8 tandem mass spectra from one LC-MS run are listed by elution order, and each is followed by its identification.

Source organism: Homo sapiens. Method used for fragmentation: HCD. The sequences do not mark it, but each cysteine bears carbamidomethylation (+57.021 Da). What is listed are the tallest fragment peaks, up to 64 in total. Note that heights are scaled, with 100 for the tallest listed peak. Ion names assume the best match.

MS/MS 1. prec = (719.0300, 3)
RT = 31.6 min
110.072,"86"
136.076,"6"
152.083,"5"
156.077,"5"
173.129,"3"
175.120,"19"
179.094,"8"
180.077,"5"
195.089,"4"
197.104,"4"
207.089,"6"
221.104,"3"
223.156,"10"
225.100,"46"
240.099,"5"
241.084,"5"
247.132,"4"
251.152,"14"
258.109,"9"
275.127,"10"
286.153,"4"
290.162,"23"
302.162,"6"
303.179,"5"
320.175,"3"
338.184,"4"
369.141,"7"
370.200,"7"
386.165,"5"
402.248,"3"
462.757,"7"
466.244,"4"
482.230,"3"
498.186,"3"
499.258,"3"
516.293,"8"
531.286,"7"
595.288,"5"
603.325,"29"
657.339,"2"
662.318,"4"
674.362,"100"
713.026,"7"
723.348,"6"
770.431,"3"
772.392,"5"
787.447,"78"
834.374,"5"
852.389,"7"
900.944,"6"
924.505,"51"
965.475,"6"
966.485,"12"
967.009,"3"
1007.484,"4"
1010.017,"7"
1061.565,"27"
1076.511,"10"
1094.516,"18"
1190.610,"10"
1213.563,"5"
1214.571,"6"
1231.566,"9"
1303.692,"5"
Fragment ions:
y1 +R 175.120
y2 +Q 303.179
y3 +V 402.248
y4 +N 516.293
y5 +S 603.325
y5++ 302.162
y6 +A 674.362
y7 +L 787.447
y8 +H 924.505
y8++ 462.757
y9 +H 1061.565
y9++ 531.286
y10 +E 1190.610
y11 +I 1303.692
b2 +HS 225.100
b3 +L 338.184
b4 +Q 466.244
b5 +E 595.288
b6 +Q 723.348
b7 +E 852.389
b8 +I 965.475
b9 +E 1094.516
b10 +H 1231.566
y2-NH3 286.153
y6-NH3 657.339
y13-NH3++ 772.392
y15-NH3++ 900.944
b2-H2O 207.089
b3-H2O 320.175
b7-H2O 834.374
b9-H2O 1076.511
b10-H2O 1213.563
a2 197.104
prec-H2O+++ 713.026
int. HL-CO 223.156
int. QE-H2O 240.099
int. HH-CO 247.132
int. HL 251.152
int. QE 258.109
int. HH 275.127
int. LQEQ 499.258
immonium H 110.072
b10-H2O M+1 1214.571
First choice: HSLQEQEIEHHLASNVQR
Match probability: 99%
Calculated monoisotopic mass: 2154.0566 Da
Intensity explained: 84%

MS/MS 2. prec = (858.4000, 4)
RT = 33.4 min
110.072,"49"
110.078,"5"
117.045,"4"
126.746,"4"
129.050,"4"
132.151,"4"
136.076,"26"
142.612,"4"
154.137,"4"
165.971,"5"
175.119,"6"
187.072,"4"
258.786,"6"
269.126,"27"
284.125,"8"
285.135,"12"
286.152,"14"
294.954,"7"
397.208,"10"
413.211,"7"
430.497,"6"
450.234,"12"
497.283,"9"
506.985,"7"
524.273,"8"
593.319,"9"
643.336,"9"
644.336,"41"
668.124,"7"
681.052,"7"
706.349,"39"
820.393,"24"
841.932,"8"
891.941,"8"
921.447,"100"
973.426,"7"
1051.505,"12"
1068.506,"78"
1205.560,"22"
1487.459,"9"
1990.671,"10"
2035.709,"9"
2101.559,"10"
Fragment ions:
y1 +R 175.119
y4 +SST 450.234
y6 +QQ 706.349
y7 +N 820.393
y8 +T 921.447
y9 +F 1068.506
y10 +H 1205.560
b2 +ER 286.152
b2-NH3 269.126
b5-NH3 593.319
int. GE 187.072
int. HF 285.135
immonium H 110.072
immonium Y 136.076
First choice: ERPARPPPPIM(ox)TDGEDADYTHFTNQQSSTR
Match probability: 90%
Calculated monoisotopic mass: 3429.5644 Da
Intensity explained: 64%

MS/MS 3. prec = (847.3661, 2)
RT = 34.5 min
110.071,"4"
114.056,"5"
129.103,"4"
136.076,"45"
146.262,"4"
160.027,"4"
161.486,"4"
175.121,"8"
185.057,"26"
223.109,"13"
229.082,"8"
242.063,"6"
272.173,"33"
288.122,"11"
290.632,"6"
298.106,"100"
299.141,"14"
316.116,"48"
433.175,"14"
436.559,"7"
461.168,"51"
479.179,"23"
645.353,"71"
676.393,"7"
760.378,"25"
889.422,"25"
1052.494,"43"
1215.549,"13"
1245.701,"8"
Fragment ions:
y1 +R 175.121
y2 +P 272.173
y6 645.353
y7 +D 760.378
y8 +E 889.422
y9 +Y 1052.494
y10 +Y 1215.549
b1 +(ac)-A 114.056
b2 +D 229.082
b3 +S 316.116
b4 +Y 479.179
b3-H2O 298.106
b4-H2O 461.168
a3 288.122
immonium Y 136.076
First choice: (ac)-ADSYYYEDGGMKPR
Match probability: 99%
Calculated monoisotopic mass: 1692.7090 Da
Intensity explained: 81%

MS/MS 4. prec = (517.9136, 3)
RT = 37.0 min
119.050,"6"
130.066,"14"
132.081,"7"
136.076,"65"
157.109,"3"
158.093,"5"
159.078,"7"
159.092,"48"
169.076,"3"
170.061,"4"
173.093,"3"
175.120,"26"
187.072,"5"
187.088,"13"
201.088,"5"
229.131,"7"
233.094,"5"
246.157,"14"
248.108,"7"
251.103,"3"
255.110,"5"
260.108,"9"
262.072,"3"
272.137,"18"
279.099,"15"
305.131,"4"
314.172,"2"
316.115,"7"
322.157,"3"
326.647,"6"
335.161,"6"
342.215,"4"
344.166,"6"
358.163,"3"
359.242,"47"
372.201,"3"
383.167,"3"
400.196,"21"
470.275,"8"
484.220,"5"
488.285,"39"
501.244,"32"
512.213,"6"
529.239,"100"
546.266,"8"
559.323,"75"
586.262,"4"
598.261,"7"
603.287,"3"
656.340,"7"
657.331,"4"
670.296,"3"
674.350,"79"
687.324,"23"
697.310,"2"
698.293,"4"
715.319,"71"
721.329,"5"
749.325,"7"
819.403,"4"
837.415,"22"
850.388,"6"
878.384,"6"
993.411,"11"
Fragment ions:
y1 +R 175.120
y2 +A 246.157
y3 +I 359.242
y4 +E 488.285
y5 +A 559.323
y6 +D 674.350
y7 +Y 837.415
b2 +RD 272.137
b3 +Q 400.196
b4 +E 529.239
b5 +W 715.319
b5++ 358.163
b6 +Y 878.384
b7 +D 993.411
y1-H2O 157.109
y1-NH3 158.093
y2-NH3 229.131
y3-NH3 342.215
y4-H2O 470.275
y6-H2O 656.340
y7-H2O 819.403
b2-NH3 255.110
b3-NH3 383.167
b4-NH3 512.213
b5-H2O 697.310
b5-NH3 698.293
a3 372.201
a4 501.244
a5 687.324
a6 850.388
int. DA-CO 159.078
int. AE-CO 173.093
int. DA 187.072
int. AE 201.088
int. YD-CO 251.103
int. YD 279.099
int. AEI 314.172
int. DAE 316.115
immonium Y 136.076
immonium W 159.092
First choice: RDQEWYDAEIAR
Match probability: 99%
Calculated monoisotopic mass: 1550.7114 Da
Intensity explained: 85%

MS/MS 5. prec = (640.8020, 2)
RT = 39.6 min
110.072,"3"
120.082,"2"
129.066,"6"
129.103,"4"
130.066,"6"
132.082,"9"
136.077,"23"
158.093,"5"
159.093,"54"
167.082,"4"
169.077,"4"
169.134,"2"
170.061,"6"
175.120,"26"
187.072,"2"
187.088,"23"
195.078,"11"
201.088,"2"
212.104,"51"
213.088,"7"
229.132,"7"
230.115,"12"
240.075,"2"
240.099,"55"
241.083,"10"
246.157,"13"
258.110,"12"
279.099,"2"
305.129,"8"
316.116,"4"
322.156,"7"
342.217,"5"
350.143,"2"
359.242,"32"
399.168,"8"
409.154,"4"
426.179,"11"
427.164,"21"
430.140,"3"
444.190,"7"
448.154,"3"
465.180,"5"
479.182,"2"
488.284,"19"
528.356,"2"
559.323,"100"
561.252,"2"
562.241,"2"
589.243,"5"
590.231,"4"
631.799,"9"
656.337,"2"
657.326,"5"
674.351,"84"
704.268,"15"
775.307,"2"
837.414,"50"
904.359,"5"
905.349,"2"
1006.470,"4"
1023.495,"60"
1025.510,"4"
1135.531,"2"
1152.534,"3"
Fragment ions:
y1 +R 175.120
y2 +A 246.157
y3 +I 359.242
y4 +E 488.284
y5 +A 559.323
y6 +D 674.351
y7 +Y 837.414
y8 +W 1023.495
y9 +E 1152.534
b2 +QE 258.110
b3 +W 444.190
y1-NH3 158.093
y2-NH3 229.132
y3-NH3 342.217
y6-H2O 656.337
y6-NH3 657.326
y8-NH3 1006.470
b2-H2O 240.099
b2-NH3 241.083
b3-H2O 426.179
b3-NH3 427.164
b4-H2O 589.243
b4-NH3 590.231
b5-H2O 704.268
b6-H2O 775.307
b7-H2O 904.359
a2 230.115
prec-H2O++ 631.799
int. DA 187.072
int. AE 201.088
int. YD 279.099
int. DAE 316.116
int. WYD 465.180
int. YDAE 479.182
immonium Y 136.077
immonium W 159.093
First choice: QEWYDAEIAR
Match probability: 99%
Calculated monoisotopic mass: 1279.5833 Da
Intensity explained: 78%

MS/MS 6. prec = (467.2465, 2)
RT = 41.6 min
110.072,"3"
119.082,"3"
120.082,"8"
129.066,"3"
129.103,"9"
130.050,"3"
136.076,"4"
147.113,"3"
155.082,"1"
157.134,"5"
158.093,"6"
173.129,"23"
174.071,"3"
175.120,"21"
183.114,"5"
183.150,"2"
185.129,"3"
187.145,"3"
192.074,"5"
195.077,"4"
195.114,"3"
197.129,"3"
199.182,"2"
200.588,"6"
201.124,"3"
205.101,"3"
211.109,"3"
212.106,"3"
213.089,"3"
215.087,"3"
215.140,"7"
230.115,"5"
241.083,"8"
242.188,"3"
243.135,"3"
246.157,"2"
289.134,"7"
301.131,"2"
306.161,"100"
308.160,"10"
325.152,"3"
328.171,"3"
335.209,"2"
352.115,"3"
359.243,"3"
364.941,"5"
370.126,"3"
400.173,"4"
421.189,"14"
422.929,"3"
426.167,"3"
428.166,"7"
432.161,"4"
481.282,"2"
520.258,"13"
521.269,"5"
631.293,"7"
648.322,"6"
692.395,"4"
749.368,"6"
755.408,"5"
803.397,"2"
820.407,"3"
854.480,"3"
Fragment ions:
y1 +R 175.120
y2 +M 306.161
y3 +D 421.189
y4 +V 520.258
y5 +Q 648.322
y6 +T 749.368
y7 +A 820.407
b2 +LA 185.129
y1-NH3 158.093
y2-NH3 289.134
y5-NH3 631.293
a2 157.134
int. TQ-H2O 212.106
int. TQ 230.115
First choice: LATQVDMR
Match probability: 99%
Calculated monoisotopic mass: 932.4750 Da
Intensity explained: 48%

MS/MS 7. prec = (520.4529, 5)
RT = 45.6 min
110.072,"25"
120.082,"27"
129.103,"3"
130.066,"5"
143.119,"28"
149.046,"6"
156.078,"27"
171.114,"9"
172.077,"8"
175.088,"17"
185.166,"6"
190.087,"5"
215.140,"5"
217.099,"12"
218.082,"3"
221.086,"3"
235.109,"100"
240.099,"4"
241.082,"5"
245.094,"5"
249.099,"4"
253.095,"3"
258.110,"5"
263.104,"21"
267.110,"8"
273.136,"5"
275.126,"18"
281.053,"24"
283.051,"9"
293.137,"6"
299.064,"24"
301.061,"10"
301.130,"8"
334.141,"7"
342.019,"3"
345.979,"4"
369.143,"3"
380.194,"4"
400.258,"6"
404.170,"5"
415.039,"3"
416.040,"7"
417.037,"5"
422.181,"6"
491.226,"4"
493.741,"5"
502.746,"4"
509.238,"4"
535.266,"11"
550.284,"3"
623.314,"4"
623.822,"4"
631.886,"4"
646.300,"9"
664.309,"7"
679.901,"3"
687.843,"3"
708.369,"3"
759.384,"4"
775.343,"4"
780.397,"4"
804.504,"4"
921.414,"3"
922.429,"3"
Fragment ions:
y1 +H 156.078
y2 +H 293.137
y3 +E 422.181
y4 +I 535.266
y5 +E 664.309
y7 +EQ 921.414
b2 +DF 263.104
b3 +A 334.141
y2-H2O 275.126
y3-H2O 404.170
y5-H2O 646.300
y6-NH3 775.343
b2-H2O 245.094
a2 235.109
int. AV-CO 143.119
int. AV 171.114
int. TL 215.140
int. QE-H2O 240.099
int. EH-H2O 249.099
int. DH 253.095
int. QE 258.110
int. EH 267.110
int. IEH 380.194
int. EIEH 509.238
immonium H 110.072
immonium F 120.082
First choice: DFAVLEDHTLAHSLQEQEIEHH
Match probability: 90%
Calculated monoisotopic mass: 2597.2146 Da
Intensity explained: 60%

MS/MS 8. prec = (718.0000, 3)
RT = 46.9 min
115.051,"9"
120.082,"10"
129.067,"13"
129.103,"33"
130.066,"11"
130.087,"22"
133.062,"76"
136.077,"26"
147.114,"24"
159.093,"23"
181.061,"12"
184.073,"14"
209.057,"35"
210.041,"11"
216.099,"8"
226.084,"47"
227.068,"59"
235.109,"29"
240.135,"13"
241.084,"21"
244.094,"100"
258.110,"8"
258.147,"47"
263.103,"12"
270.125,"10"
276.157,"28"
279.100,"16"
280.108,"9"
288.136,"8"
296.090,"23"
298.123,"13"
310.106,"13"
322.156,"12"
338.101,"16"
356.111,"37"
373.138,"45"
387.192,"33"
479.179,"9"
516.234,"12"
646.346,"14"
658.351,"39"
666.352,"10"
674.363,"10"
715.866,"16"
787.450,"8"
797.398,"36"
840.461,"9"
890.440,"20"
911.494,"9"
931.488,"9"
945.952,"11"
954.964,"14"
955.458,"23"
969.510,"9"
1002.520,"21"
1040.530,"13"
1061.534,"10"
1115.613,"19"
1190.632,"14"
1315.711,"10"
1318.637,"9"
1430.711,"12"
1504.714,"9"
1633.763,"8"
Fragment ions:
y7 931.488
y8 +A 1002.520
y9 +I 1115.613
y11 +AE 1315.711
y11++ 658.351
y12 +D 1430.711
y12++ 715.866
y13++ +Y 797.398
y14++ +W 890.440
y15++ +E 954.964
b2 +DQ 244.094
b3 +E 373.138
y15-H2O++ 945.952
b2-H2O 226.084
b2-NH3 227.068
b3-NH3 356.111
a2 216.099
int. QE 258.110
int. YD 279.100
int. YDAE 479.179
immonium Y 136.077
immonium W 159.093
y15++ M+1 955.458
First choice: DQEWYDAEIARKLQEEE
Match probability: 99%
Calculated monoisotopic mass: 2150.9756 Da
Intensity explained: 46%